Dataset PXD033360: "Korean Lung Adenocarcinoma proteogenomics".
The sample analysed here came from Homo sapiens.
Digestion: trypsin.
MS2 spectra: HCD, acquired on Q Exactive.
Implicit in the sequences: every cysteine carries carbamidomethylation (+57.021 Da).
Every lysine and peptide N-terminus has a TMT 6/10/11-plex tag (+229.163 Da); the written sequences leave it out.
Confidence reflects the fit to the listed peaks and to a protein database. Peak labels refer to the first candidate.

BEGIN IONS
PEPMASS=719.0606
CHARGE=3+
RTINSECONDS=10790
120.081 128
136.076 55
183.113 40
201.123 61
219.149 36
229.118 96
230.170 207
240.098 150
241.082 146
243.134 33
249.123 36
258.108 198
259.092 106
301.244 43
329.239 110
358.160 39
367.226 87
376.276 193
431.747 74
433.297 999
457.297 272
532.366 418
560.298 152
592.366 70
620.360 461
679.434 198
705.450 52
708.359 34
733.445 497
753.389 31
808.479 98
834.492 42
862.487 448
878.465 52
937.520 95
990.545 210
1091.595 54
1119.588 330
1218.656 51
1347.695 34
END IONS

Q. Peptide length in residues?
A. Its length is 14 residues.

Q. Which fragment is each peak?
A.
  376.276 y1
  433.297 y2
  532.366 y3
  679.434 y4
  808.479 y5
  937.520 y6
  329.239 b1
  457.297 b2
  620.360 b3
  733.445 b4
  862.487 b5
  990.545 b6
  1119.588 b7
  1218.656 b8
  1347.695 b9
  301.244 a1
  592.366 a3
  705.450 a4
  834.492 a5
  1091.595 a7
  201.123 int(EV-CO)
  229.118 int(EV)
  240.098 int(EQ-H2O)
  241.082 int(EE-H2O)
  243.134 int(LE)
  258.108 int(EQ)
  259.092 int(EE)
  358.160 int(EVE)
  120.081 imm. F
  136.076 imm. Y
  230.170 intact tag

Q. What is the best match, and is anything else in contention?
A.
#1 VQYLEQEVEEFVGK (99%)